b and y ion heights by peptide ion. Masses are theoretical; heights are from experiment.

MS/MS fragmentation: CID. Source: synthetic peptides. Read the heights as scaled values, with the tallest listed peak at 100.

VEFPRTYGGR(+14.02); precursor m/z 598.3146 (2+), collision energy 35
189.135 ... 1 <y1> / 229.118 ... 4 <b2> / 362.198 ... 1 <y6++> / 410.725 ... 7 <y7++> / 447.229 ... 2 <b7++>
466.241 ... 2 <y4> / 475.740 ... 13 <b8++> / 484.259 ... 100 <y8++> / 548.780 ... 3 <y9++> / 567.289 ... 8 <y5>
629.341 ... 1 <b5> / 893.452 ... 2 <b7> / 950.473 ... 4 <b8> / 1007.495 ... 4 <b9>

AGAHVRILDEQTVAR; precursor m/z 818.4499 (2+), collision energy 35
337.162 ... 2 <b4> / 345.224 ... 1 <y3> / 436.230 ... 4 <b5> / 446.272 ... 2 <y4> / 467.267 ... 2 <b9++>
574.331 ... 13 <y5> / 592.331 ... 5 <b6> / 595.817 ... 6 <b11++> / 600.838 ... 2 <y10++> / 646.341 ... 6 <b12++>
650.373 ... 4 <y11++> / 695.875 ... 1 <b13++> / 703.373 ... 100 <y6> / 705.415 ... 6 <b7> / 718.902 ... 4 <y12++>
731.394 ... 5 <b14++> / 754.421 ... 25 <y13++> / 782.931 ... 4 <y14++> / 931.484 ... 6 <y8> / 933.526 ... 100 <b9>
1044.568 ... 7 <y9> / 1062.569 ... 10 <b10> / 1190.628 ... 4 <b11> / 1390.744 ... 1 <b13> / 1461.781 ... 6 <b14>

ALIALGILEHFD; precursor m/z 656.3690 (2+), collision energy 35
281.113 ... 7 <y2> / 298.213 ... 4 <b3> / 369.250 ... 17 <b4> / 415.706 ... 3 <y7++> / 418.172 ... 15 <y3>
472.248 ... 2 <y8++> / 482.334 ... 18 <b5> / 516.316 ... 13 <b10++> / 539.355 ... 23 <b6> / 547.215 ... 23 <y4>
564.308 ... 17 <y10++> / 589.850 ... 100 <b11++> / 620.850 ... 13 <y11++> / 765.523 ... 12 <b8> / 773.383 ... 11 <y6>
830.404 ... 46 <y7> / 894.566 ... 8 <b9> / 943.488 ... 13 <y8> / 1014.525 ... 10 <y9> / 1031.625 ... 14 <b10>
1127.609 ... 5 <y10>

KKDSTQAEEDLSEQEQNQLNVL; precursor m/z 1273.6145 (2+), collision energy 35
372.224 ... 3 <b3> / 560.304 ... 6 <b5> / 586.356 ... 5 <y5> / 666.818 ... 2 <b12++> / 688.362 ... 13 <b6>
700.399 ... 6 <y6> / 759.400 ... 19 <b7> / 795.368 ... 3 <b14++> / 828.457 ... 11 <y7> / 859.889 ... 2 <b15++>
888.442 ... 25 <b8> / 957.500 ... 16 <y8> / 980.940 ... 3 <b17++> / 1017.485 ... 38 <b9> / 1044.969 ... 11 <b18++>
1085.559 ... 25 <y9> / 1132.512 ... 100 <b10> / 1209.567 ... 70 <y21++> / 1214.601 ... 8 <y10> / 1245.596 ... 68 <b11>
1301.633 ... 8 <y11> / 1332.628 ... 24 <b12> / 1414.717 ... 17 <y12> / 1461.670 ... 38 <b13> / 1529.744 ... 8 <y13>
1589.729 ... 19 <b14> / 1658.787 ... 5 <y14> / 1718.771 ... 19 <b15> / 1846.830 ... 11 <b16> / 1858.866 ... 3 <y16>
1960.873 ... 5 <b17>

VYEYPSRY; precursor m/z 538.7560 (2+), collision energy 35
182.081 ... 3 <y1> / 261.637 ... 5 <y4++> / 263.139 ... 55 <b2> / 338.182 ... 1 <y2> / 392.182 ... 41 <b3>
407.690 ... 2 <y6++> / 425.214 ... 5 <y3> / 448.219 ... 11 <b7++> / 489.222 ... 10 <y7++> / 522.267 ... 99 <y4>
555.245 ... 32 <b4> / 652.298 ... 3 <b5> / 685.330 ... 66 <y5> / 814.373 ... 100 <y6> / 895.431 ... 6 <b7>
977.436 ... 4 <y7>